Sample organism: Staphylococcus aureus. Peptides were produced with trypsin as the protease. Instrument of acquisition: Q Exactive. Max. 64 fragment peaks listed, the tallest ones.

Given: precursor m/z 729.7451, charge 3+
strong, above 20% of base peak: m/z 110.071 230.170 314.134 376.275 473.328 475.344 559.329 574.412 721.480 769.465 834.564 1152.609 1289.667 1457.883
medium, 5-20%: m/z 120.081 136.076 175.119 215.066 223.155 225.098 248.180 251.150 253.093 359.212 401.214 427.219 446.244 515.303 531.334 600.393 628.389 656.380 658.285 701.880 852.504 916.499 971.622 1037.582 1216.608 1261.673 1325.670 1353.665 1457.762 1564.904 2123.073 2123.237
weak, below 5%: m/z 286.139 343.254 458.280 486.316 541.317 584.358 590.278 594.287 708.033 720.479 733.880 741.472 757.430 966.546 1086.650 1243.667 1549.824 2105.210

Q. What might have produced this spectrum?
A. [+229.1629]-ESIPLM[+15.9949]NADHIFVVK[+229.1629]
Confidence: almost certain
Runners-up: none found

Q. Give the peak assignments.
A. imm H = 110.071; imm F = 120.081; int(HI-CO) = 223.155; int(DH-CO) = 225.098; intact tag = 230.170; int(HI) = 251.150; int(DH) = 253.093; b1 = 359.212; y1 = 376.275; b2 = 446.244; y2 = 475.344; y6²⁺ = 486.316; a3 = 531.334; b3-H2O = 541.317; b3 = 559.329; y3 = 574.412; a4 = 628.389; b4 = 656.380; int(PLM[+15.9949]NAD) = 658.285; y4 = 721.480; b11²⁺ = 733.880; a5 = 741.472; y11-H2O²⁺ = 757.430; b5 = 769.465; y5 = 834.564; b6-CH4SO = 852.504; b6 = 916.499; b7-CH4SO = 966.546; y6 = 971.622; b8-CH4SO = 1037.582; y7 = 1086.650; b9-CH4SO = 1152.609; b9 = 1216.608; b10-CH4SO = 1289.667; a10 = 1325.670; b10 = 1353.665; b12-CH4SO = 1549.824; y12-CH4SO = 1564.904

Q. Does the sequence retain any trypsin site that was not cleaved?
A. No missed cleavages.

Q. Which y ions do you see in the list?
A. y1, y2, y3, y4, y5, y6 and y7.

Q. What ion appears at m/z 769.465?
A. m/z 769.465 is due to b5, that is, the first 5 residues (ESIPL), charge 1+.